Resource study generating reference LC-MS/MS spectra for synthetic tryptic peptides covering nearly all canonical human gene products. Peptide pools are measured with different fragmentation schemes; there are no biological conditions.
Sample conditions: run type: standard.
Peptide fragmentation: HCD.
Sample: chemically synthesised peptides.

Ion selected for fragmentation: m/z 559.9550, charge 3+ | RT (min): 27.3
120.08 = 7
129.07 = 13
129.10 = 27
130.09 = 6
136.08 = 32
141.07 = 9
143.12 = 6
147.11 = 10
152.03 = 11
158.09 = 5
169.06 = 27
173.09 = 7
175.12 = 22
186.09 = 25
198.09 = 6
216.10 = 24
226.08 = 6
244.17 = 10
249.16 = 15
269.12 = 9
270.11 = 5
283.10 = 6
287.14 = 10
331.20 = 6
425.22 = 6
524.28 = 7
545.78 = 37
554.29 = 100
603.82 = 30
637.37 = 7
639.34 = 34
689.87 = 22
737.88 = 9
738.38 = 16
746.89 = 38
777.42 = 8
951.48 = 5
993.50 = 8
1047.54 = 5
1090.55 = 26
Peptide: GQNTAVPGC[Carbamidomethyl]RLVSYR
Probability: 99%
Error: +0.9 ppm
Explained intensity: 78%
Backbone bonds with an ion: 9 of 14
Interpreted peaks:
| m/z | ion |
|---|---|
| 175.12 | y1 +R |
| 425.22 | y3 +SY |
| 524.28 | y4 +V |
| 637.37 | y5 +L |
| 554.29 | y9 2+ |
| 603.82 | y10 2+ +V |
| 639.34 | y11 2+ +A |
| 689.87 | y12 2+ +T |
| 746.89 | y13 2+ +N |
| 186.09 | b2 +GQ |
| 993.50 | y8-NH3 |
| 1090.55 | y9-NH3 |
| 545.78 | y9-NH3 2+ |
| 737.88 | y13-H2O 2+ |
| 738.38 | y13-NH3 2+ |
| 169.06 | b2-NH3 |
| 283.10 | b3-NH3 |
| 158.09 | a2 |
| 173.09 | int. TA |
| 198.09 | int. NT-H2O |
| 216.10 | int. NT |
| 269.12 | int. NTA-H2O |
| 287.14 | int. NTA |
| 136.08 | Y immonium |